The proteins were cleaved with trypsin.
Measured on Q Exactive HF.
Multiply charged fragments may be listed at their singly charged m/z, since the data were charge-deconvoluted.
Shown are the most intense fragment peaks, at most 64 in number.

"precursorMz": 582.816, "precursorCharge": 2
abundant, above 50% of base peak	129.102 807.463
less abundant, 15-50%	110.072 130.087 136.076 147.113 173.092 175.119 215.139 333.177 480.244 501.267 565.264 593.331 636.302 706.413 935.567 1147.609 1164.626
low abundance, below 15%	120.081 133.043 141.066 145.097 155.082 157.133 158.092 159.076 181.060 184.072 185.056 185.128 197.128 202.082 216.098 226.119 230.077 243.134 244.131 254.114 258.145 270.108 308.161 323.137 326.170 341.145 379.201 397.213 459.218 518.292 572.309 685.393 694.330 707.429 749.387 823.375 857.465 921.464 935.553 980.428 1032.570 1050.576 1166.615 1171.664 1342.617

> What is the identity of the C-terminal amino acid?
Lysine, written K.

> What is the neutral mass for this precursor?
Take the m/z, subtract 1.00728, multiply what remains by 2, and you get 1163.617 Da.

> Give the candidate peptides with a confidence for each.
NDKTLLFGEK
P(correct): 99%
Also possible: none in contention

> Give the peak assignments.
{"120.081": "immonium F", "129.102": "y1-H2O", "130.087": "y1-NH3", "147.113": "y1", "202.082": "a2", "230.077": "b2", "258.145": "y2-H2O", "333.177": "y3", "341.145": "b3-NH3", "459.218": "b4", "480.244": "y4", "572.309": "b5", "593.331": "y5", "685.393": "b6", "706.413": "y6", "807.463": "y7", "935.553": "y8", "1032.570": "y9-H2O", "1050.576": "y9", "1164.626": "prec"}

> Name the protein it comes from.
Glyceraldehyde-3-phosphate dehydrogenase (LOC100845915, I1I0M3), residues 65 to 74.

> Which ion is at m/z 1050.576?
mz=1050.576; ion=y9; description=the last 9 residues (DKTLLFGEK), charge 1+